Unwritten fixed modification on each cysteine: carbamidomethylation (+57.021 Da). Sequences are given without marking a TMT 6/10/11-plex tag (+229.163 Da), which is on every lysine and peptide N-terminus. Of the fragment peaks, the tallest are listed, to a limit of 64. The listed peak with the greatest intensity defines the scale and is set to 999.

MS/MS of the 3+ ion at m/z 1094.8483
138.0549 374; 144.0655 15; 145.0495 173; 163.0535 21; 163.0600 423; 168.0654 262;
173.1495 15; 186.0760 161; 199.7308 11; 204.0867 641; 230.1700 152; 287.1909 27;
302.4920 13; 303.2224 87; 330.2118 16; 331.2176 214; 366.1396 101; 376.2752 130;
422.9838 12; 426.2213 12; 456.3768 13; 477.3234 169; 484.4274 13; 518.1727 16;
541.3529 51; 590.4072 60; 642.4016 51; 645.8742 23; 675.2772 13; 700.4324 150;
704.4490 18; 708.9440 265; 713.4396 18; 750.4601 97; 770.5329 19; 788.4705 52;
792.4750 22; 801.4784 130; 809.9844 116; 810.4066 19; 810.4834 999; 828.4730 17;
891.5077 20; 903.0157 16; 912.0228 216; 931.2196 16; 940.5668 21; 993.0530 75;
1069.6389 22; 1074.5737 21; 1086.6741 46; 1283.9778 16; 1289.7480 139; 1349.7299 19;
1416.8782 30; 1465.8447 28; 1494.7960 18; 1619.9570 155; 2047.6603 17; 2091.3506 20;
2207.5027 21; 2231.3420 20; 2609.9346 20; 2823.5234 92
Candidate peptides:
  TPLTAN[Glycan:HexNAc2Hex9]ITK as its M+1 isotope [0.90]
Chemical formula: C128[13C]8H231N15[15N]2O73
Theoretical neutral mass: 3280.5095 Da
Share of listed intensity explained: 70%
Bond coverage: 7 of 8
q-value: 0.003
Observed mass: 3281.523 Da (M+1 peak)
Order not shown by the fragments: P2-L3
Assignments: 376.2752: y(1)+, 477.3234: y(2)+, 590.4072: y(3)+, 704.4490: y(4)+, 1086.6741: y(8)+, 331.2176: b(1)+, 541.3529: b(3)+, 642.4016: b(4)+, 713.4396: b(5)+, 940.5668: b(7)+, 287.1909: y(3)-NH3++, 1069.6389: y(8)-NH3+, 303.2224: a(1)+, 138.0549: oxonium HexNAc fragment, 144.0655: oxonium HexNAc fragment, 168.0654: oxonium HexNAc-2H2O, 186.0760: oxonium HexNAc-H2O, 204.0867: oxonium HexNAc, 366.1396: oxonium HexHexNAc, 708.9440: Y0++, 810.4834: Y1++, 912.0228: Y2++, 993.0530: Y3++, 1416.8782: Y0+, 1619.9570: Y1+, 230.1700: tag ion

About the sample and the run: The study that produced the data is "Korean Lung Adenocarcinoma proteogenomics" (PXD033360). Sample: Homo sapiens. Recorded for this sample: material: lung tissue; clinical group: never-smoker lung adenocarcinoma without EGFR or ALK alteration; extract: tryptic peptides, high-pH reversed-phase fraction, global proteome; fraction: 8. Protease for the digest: trypsin. Spectra from Q Exactive, fragmentation method HCD.